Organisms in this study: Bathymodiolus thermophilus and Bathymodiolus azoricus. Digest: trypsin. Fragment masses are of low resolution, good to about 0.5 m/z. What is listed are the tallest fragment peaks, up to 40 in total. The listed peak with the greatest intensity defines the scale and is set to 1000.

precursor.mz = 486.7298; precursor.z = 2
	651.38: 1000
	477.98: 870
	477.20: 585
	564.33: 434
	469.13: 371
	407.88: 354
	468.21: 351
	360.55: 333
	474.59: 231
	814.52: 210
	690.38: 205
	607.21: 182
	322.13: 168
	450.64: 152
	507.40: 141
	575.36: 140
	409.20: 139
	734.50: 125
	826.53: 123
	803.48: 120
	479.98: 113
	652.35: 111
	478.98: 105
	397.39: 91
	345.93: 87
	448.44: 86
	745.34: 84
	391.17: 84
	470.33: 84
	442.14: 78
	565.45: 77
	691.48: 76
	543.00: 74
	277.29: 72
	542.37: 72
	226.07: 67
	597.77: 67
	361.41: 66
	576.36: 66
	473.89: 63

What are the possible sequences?
TGYSGFNAR
Chance of being right: 99%

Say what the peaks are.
{"b3": 322.13, "y3": 360.55, "y3 13C": 361.41, "b4-H2O": 391.17, "y7 2+": 407.88, "b4": 409.20, "precursor-H2O 2+": 477.98, "y4": 507.40, "y5": 564.33, "y5 13C": 565.45, "y6": 651.38, "y6 13C": 652.35, "y7": 814.52}

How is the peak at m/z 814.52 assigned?
Peak at m/z 814.52, assigned y7: the last 7 residues (YSGFNAR), charge 1+.

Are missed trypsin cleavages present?
Count: 0.

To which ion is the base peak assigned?
The signal at m/z 651.38 is annotated y6: the last 6 residues (SGFNAR), charge 1+.